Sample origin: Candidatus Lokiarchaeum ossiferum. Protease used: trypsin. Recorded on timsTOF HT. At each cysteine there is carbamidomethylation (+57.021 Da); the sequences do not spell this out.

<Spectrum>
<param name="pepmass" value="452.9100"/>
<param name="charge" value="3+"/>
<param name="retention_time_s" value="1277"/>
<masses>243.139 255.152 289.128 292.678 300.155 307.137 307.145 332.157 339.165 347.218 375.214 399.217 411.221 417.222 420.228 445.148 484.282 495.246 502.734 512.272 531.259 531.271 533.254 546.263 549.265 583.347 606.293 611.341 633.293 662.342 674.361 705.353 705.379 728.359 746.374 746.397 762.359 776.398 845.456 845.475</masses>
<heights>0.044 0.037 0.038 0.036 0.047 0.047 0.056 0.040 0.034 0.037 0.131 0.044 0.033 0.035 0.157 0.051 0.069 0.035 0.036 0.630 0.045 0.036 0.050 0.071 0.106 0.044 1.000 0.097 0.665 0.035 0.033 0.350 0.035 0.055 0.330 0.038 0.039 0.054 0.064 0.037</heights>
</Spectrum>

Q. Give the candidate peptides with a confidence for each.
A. RAFHVISENQR
Chance of being right: 0.99
Competing matches: nothing close

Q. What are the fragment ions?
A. a3 at 347.218, b3 at 375.214, y3 at 417.222, b4-NH3 at 495.246, b4 at 512.272, y4 at 546.263, a5 at 583.347, b5 at 611.341, y5 at 633.293, y6 at 746.374, y7 at 845.456